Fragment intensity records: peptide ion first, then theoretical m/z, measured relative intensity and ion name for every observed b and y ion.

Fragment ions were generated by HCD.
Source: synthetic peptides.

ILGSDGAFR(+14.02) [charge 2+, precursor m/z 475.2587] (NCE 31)
723.3420 100 (y7)
464.2616 24 (y4)
836.4261 21 (y8)
227.1754 15 (b2)
666.3206 9 (y6)
579.2885 7 (y5)
189.1346 6 (y1)
284.1969 2 (b3)
336.2030 2 (y2)
407.2401 1 (y3)
418.7167 1 (y8++)

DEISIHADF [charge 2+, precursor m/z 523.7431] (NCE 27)
245.0768 100 (b2)
689.3253 91 (y6)
802.4094 78 (y7)
489.2092 28 (y4)
166.0863 22 (y1)
602.2933 13 (y5)
401.7083 11 (y7++)
881.4000 11 (b8)
358.1609 8 (b3)
281.1132 3 (y2)
445.1929 3 (b4)
766.3730 3 (b7)
695.3359 2 (b6)

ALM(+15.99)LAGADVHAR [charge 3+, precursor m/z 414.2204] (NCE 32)
725.3689 100 (y7)
796.4060 82 (y8)
383.2150 68 (y3)
482.2834 65 (y4)
185.1284 46 (b2)
597.3104 43 (y5)
363.1881 41 (y7++)
192.1111 39 (y3++)
241.6453 39 (y4++)
246.1561 39 (y2)
332.1638 36 (b3)
398.7067 32 (y8++)
175.1190 25 (y1)
668.3475 18 (y6)
334.6774 17 (y6++)
299.1588 15 (y5++)
909.4901 8 (y9)
455.2487 5 (y9++)
445.2479 2 (b4)

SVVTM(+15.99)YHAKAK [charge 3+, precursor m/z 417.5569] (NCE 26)
532.7815 100 (y9++)
483.2473 40 (y8++)
187.1077 20 (b2)
147.1128 9 (y1)
432.7234 9 (y7++)
717.4042 5 (y6)
554.3409 4 (y5)
218.1499 3 (y2)
582.3157 3 (y10++)
864.4396 3 (y7)
965.4873 2 (y8)
346.2449 1 (y3)

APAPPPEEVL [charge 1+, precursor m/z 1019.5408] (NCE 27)
780.4138 100 (y7)
683.3610 17 (y6)
851.4509 10 (y8)
888.4462 7 (b9)
789.3777 4 (b8)
337.1870 3 (b4)
434.2398 2 (b5)
586.3083 2 (y5)
660.3351 2 (b7)
948.5037 2 (y9)

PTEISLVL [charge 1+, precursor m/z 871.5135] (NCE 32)
328.1503 100 (b3)
441.2344 59 (b4)
528.2664 46 (b5)
641.3505 27 (b6)
199.1077 16 (b2)
740.4189 12 (b7)
231.1703 2 (y2)

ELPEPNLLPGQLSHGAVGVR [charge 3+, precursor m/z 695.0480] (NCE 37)
589.3254 100 (y12++)
1177.6437 79 (y12)
782.4268 21 (y8)
558.3358 20 (y6)
645.8675 18 (y13++)
695.3947 16 (y7)
175.1190 12 (y1)
540.7991 11 (y11++)
895.5108 10 (y9)
243.1339 7 (b2)
348.2010 7 (y7++)
1080.5908 7 (y11)
331.2088 5 (y3)
807.9573 5 (y16++)
1290.7277 5 (y13)
391.7170 3 (y8++)
430.2773 3 (y4)
501.3144 3 (y5)
512.2883 3 (y10++)
340.1867 2 (b3)
448.2591 2 (y9++)
702.4095 2 (y14++)
759.4310 2 (y15++)
1003.5459 2 (b9)
1023.5694 2 (y10)
1403.8118 1 (y14)

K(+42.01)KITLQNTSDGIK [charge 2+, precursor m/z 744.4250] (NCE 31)
1189.6423 100 (y11)
1076.5582 79 (y10)
299.2078 59 (b2)
412.2918 45 (b3)
317.2183 30 (y3)
659.3723 30 (y12++)
975.5106 29 (y9)
614.8303 26 (b11++)
862.4265 25 (y8)
734.3679 22 (y7)
1171.6317 10 (b10)
147.1128 9 (y1)
626.4236 6 (b5)

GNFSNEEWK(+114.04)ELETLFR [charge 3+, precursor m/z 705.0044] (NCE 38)
907.4883 100 (y7)
665.3617 86 (y5)
778.4457 82 (y6)
536.3191 72 (y4)
172.0717 49 (b2)
175.1190 35 (y1)
1149.6262 32 (y8)
322.1874 25 (y2)
1335.7056 20 (y9)
435.2714 18 (y3)
319.1401 8 (b3)
1464.7482 8 (y10)
668.3564 6 (y9++)

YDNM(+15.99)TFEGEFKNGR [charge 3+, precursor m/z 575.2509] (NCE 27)
723.3275 100 (y12++)
780.8410 97 (y13++)
592.7884 82 (y10++)
542.2645 52 (y9++)
279.0975 45 (b2)
666.3061 38 (y11++)
404.2090 30 (y7++)
807.4108 28 (y7)
311.1770 21 (y5++)
346.1833 18 (y3)
621.3467 18 (y5)
468.7303 16 (y8++)
936.4534 15 (y8)
393.1405 13 (b3)
474.2783 12 (y4)
540.1759 7 (b4)
1083.5217 7 (y9)
1184.5695 7 (y10)
232.1404 5 (y2)
750.3893 5 (y6)
175.1190 4 (y1)
237.6428 2 (y4++)
641.2236 2 (b5)
917.3345 2 (b7)
375.6983 1 (y6++)

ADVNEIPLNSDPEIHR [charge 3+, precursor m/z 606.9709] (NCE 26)
589.3016 100 (y10++)
645.8437 28 (y11++)
651.3573 27 (y5)
1177.5961 24 (y10)
767.3864 17 (y13++)
326.1823 10 (y5++)
967.4592 9 (y8)
529.2253 8 (b5)
187.0713 7 (b2)
710.3650 7 (y12++)
853.4163 6 (y7)
286.1397 5 (b3)
816.9207 5 (y14++)
642.3093 4 (b6)
766.3842 4 (y6)
484.2332 3 (y8++)
175.1190 2 (y1)
312.1779 2 (y2)
400.1827 2 (b4)
425.2619 2 (y3)
540.7753 2 (y9++)
1080.5432 2 (y9)
427.2118 1 (y7++)
874.4341 1 (y15++)

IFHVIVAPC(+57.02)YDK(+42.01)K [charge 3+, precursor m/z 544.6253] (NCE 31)
426.6996 100 (y6++)
852.3920 66 (y6)
317.2183 41 (y2)
497.2871 41 (b4)
755.3392 39 (y5)
595.3086 35 (y4)
610.3712 34 (b5)
709.4396 31 (b6)
398.2187 27 (b3)
780.4767 26 (b7)
432.2453 15 (y3)
147.1128 7 (y1)
462.2182 5 (y7++)
923.4291 5 (y7)
378.1733 2 (y5++)
759.8923 2 (y12++)
305.6892 1 (b5++)
355.2234 1 (b6++)
439.2683 1 (b8++)
617.8287 1 (y10++)

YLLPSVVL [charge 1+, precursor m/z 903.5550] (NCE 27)
514.3235 100 (y5)
277.1547 25 (b2)
627.4076 20 (y6)
673.3920 15 (b6)
390.2387 11 (b3)
772.4603 8 (b7)
231.1703 3 (y2)
330.2387 3 (y3)
487.2915 3 (b4)
574.3235 3 (b5)
417.2708 1 (y4)

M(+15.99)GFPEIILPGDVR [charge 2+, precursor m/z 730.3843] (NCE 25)
1108.6361 100 (y10)
352.1326 71 (b3)
543.2885 32 (y5)
205.0641 22 (b2)
554.8217 22 (y10++)
769.4567 19 (y7)
656.3726 18 (y6)
274.1874 12 (y2)
882.5407 9 (y8)
917.4801 9 (b8)
691.3120 8 (b6)
804.3961 8 (b7)
628.3559 7 (y11++)
578.2279 4 (b5)
1011.5833 3 (y9)